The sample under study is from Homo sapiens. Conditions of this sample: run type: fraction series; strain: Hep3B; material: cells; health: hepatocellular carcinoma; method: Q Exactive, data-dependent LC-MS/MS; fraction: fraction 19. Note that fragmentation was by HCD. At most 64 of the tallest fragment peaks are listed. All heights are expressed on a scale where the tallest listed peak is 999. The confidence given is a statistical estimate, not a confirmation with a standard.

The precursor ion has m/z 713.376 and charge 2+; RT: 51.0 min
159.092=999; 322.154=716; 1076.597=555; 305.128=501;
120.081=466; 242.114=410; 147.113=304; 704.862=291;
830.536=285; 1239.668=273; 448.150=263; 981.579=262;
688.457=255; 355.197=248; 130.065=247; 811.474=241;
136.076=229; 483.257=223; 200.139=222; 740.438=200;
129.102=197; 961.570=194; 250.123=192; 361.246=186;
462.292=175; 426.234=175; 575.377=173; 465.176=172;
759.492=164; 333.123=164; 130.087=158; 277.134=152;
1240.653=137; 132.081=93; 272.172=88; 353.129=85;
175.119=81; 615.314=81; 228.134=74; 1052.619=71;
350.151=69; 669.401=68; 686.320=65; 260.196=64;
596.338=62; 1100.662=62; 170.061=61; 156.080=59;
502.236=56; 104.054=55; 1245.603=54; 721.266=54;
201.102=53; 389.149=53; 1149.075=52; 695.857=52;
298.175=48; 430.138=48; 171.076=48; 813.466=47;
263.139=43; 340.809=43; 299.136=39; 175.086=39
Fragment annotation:
ion	m/z
y1	147.113
y2	260.196
y3	361.246
y4	462.292
y5	575.377
y6	688.457
y7	759.492
y8	830.536
y9	961.570
y10	1076.597
y11	1239.668
b2	350.151
b3	465.176
y1-H2O	129.102
y1-NH3	130.087
a2	322.154
p-NH3^2+	704.862
int DMAA	389.149
imm. M	104.054
imm. Y	136.076
imm. W	159.092
Peptide call: WYDMAALLTTIK
Conf.: 99%
Cleavages seen: 11 of 11; Protein: Microtubule-actin cross-linking factor 1, isoforms 6/7 (MACF1, O94854); Precursor neutral mass: 1424.737 Da; Residues whose order the peaks leave open: none